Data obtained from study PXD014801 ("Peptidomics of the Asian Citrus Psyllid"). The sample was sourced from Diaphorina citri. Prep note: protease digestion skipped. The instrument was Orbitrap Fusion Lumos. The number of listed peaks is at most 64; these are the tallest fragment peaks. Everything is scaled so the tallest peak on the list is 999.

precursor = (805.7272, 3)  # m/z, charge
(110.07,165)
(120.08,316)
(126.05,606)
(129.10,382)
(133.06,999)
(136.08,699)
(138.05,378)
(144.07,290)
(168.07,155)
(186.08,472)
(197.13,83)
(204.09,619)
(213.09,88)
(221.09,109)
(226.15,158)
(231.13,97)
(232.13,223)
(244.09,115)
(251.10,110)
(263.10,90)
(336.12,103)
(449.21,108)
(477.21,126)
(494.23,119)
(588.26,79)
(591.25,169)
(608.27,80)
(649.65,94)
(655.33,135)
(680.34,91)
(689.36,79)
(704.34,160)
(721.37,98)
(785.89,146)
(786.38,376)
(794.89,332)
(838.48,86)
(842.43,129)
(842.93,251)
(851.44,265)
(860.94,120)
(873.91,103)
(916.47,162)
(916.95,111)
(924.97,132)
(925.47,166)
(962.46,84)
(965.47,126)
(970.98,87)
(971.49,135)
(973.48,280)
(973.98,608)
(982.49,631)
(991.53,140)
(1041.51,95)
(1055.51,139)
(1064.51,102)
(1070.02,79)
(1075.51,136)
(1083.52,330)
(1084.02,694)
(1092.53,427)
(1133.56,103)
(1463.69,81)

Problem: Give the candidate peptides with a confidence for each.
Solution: {"QDLHNINKARGEPDIFDYGVN": "almost certain"}

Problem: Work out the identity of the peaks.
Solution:
mz,ion
133.06,y1
136.08,immonium Y
1084.02,b19-NH3 2+
982.49,b17 2+
973.98,b17-NH3 2+
1092.53,b19 2+
786.38,b14-NH3 2+
794.89,b14 2+
1083.52,b19-H2O 2+
120.08,immonium F
973.48,b17-H2O 2+
851.44,b15 2+
842.93,b15-NH3 2+
232.13,y2
591.25,b5-NH3
925.47,b16 2+ isotope
110.07,immonium H
916.47,b16-NH3 2+
704.34,b6-NH3
785.89,b14-H2O 2+
1055.51,b18-NH3 2+
924.97,b16 2+
842.43,b15-H2O 2+
477.21,b4-NH3
494.23,b4
244.09,b2
221.09,int(YG)
1133.56,b20-NH3 2+
336.12,int(DYG)
721.37,b6
680.34,b12-NH3 2+
263.10,int(FD)
213.09,int(PD)
608.27,b5
588.26,int(PDIFD)

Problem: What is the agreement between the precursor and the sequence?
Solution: The computed m/z is 805.7278; the error is therefore -0.7 ppm.